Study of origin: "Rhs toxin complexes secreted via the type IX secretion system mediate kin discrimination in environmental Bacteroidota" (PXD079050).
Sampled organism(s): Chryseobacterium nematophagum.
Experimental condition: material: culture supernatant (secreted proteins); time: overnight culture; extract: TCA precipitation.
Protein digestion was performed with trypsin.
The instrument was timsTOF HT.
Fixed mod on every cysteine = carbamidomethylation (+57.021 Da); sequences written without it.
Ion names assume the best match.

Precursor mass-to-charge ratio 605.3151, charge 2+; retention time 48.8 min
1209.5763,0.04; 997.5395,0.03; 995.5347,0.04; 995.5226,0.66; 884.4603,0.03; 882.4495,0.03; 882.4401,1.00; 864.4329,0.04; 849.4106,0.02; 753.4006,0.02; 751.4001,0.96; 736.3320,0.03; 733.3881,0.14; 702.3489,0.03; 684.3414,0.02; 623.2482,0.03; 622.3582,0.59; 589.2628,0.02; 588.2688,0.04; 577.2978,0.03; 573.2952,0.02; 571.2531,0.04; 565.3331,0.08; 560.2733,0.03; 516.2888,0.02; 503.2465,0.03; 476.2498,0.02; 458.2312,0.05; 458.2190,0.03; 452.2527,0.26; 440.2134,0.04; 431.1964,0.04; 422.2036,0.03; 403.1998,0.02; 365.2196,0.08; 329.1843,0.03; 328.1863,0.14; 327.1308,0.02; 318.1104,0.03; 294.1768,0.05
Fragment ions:
294.1768 y2
365.2196 y3
452.2527 y4
565.3331 y5
622.3582 y6
751.4001 y7
882.4401 y8
995.5226 y9
328.1863 b3
588.2688 b5
733.3881 y7-H2O
864.4329 y8-H2O
560.2733 a5
318.1104 internal MEG
329.1843 internal GISA
431.1964 internal LMEG
Candidates, best first:
1. DVLMEGISAFK (99%)
Calculated monoisotopic mass: 1208.6111 Da
Mass error: +3.7 ppm
Share of listed intensity explained: 86%
Neutral mass: 1208.616 Da
Order taken from the database: D1-V2, F10-K11